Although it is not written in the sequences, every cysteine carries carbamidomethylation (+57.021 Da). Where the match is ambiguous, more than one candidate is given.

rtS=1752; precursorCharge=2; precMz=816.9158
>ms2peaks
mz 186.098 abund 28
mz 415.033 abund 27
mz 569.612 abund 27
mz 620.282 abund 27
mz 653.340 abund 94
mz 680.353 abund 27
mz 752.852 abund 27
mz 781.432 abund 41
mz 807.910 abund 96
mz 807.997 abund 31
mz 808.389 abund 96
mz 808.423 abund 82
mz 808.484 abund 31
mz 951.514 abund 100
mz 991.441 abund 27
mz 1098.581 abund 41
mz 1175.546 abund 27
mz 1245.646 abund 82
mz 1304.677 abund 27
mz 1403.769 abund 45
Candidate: QTGTFFGLTEEFKK, probability 90%
Chemical formula: C76H113N17O23; Theoretical neutral mass: 1631.8195 Da; Backbone bonds with an ion: 6 of 13; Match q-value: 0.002
What each peak is: 951.514 = y8+; 807.910 = prec-H2O++; 808.389 = prec-NH3++; 808.423 = prec-H2O++ isotope; 1245.646 = y10+; 1403.769 = y12+; 781.432 = y6+; 1098.581 = y9+; 680.353 = y5+

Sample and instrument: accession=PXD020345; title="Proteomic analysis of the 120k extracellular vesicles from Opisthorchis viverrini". Sampled organism(s): Opisthorchis viverrini. Conditions of this sample: material: 120k extracellular vesicles from adult worm excretory/secretory products; medium: RPMI 1640 with 1% glucose; extract: intravesicular cargo proteins (sonication release); fraction: gel slice 2. Proteins were digested with trypsin. Instrument of acquisition: TripleTOF 6600.